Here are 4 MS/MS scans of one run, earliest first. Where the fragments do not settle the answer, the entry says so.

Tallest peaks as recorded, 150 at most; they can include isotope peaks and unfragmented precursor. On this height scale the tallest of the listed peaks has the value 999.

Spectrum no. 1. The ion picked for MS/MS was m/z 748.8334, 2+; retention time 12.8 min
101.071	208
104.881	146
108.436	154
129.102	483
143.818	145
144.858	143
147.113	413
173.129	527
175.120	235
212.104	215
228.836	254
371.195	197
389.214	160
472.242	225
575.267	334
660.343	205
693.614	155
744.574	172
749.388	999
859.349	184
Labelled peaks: none
Suggested sequence: no peptide assigned

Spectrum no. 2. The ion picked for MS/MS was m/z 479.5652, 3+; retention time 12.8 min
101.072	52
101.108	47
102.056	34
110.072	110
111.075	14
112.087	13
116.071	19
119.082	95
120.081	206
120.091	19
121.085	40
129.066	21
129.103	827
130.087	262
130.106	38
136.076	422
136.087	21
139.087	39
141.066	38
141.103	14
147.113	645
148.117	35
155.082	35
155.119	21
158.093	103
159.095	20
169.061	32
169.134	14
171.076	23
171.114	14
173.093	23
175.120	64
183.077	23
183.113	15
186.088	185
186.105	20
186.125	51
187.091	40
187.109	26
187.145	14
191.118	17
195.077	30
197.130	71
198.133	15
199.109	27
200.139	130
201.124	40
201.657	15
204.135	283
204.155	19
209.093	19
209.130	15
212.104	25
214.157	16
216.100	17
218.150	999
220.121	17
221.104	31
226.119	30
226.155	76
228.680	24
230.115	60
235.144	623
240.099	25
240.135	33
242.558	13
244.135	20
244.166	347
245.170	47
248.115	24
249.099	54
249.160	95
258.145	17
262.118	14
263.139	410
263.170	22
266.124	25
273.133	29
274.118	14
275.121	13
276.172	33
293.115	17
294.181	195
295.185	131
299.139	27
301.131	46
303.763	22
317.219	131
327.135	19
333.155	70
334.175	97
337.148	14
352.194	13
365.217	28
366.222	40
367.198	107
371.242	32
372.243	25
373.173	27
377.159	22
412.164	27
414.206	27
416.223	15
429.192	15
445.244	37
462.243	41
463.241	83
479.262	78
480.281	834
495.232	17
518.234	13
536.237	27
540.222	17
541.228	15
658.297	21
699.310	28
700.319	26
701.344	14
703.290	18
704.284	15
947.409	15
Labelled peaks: y(1) +K (147.113), y(2) +P (244.166), b(2) +TQ (230.115), b(4) +QH (495.232), b(4)(2+) (248.115), b(5) +Y (658.297), y(1)-H2O (129.103), y(1)-NH3 (130.087), y(2)-H2O (226.155), y(4)-H2O(2+) (235.144), b(2)-H2O (212.104), EKD internal (373.173), QHY internal (429.192), YEKD internal (536.237), immonium Q (101.072), immonium K (101.108), immonium E (102.056), immonium H (110.072), immonium Y (136.076), immonium H isotope (111.075), y(1)-H2O isotope (130.106), y(1) isotope (148.117), y(2) isotope (245.170)
Suggested sequence: TQQHYYEKDPK
Probability correct: 0.40
Other candidates: none close

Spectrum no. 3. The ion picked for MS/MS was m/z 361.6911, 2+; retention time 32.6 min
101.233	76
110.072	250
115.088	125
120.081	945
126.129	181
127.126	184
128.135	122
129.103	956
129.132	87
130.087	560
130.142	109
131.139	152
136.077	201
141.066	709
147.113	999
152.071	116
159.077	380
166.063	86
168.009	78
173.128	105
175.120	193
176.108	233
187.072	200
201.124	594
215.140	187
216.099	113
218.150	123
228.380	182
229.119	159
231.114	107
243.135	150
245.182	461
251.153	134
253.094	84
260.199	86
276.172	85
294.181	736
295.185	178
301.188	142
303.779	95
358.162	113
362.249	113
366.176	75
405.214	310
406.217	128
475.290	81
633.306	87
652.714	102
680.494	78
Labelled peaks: none
Suggested sequence: none found

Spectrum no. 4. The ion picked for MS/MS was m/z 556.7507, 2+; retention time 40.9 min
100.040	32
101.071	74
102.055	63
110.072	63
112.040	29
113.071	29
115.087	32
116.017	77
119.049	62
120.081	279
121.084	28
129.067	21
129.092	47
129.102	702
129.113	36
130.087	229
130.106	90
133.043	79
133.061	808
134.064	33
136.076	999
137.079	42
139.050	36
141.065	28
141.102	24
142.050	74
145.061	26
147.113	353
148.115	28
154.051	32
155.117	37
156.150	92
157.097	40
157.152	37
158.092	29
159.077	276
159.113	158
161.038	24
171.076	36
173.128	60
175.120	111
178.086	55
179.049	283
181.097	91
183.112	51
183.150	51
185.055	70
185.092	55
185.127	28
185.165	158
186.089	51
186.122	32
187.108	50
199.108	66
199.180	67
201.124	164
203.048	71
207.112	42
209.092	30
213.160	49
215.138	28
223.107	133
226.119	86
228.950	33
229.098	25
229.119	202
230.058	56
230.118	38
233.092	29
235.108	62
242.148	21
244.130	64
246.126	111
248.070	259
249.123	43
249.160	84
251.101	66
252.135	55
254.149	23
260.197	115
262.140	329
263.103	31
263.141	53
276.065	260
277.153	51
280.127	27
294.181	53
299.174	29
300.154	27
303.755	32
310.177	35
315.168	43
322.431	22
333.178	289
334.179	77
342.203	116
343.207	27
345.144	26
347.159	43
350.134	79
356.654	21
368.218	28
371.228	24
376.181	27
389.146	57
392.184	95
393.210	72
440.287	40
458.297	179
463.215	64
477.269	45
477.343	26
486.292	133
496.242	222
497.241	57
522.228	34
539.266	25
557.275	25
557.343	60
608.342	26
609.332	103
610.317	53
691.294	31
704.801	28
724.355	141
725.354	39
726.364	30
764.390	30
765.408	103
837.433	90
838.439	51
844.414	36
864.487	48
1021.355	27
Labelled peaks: none
Suggested sequence: no reliable match

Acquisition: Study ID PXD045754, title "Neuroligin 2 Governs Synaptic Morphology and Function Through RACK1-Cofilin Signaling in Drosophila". The sample comes from Drosophila melanogaster. The study asks how Drosophila Neuroligin 2 (DNlg2) controls F-actin assembly at the neuromuscular junction. Mass spectrometry was used to find DNlg2-interacting proteins. One experiment used GFP-Trap pull-down of EGFP-tagged DNlg2 against a GFP-only control. The other used GST pull-downs of the extracellular and intracellular DNlg2 fragments incubated with adult fly head lysate. Sample details: extract: affinity pull-down. The peptides result from digestion with trypsin. The mass spectrometer used was Q Exactive, with HCD as the fragmentation method.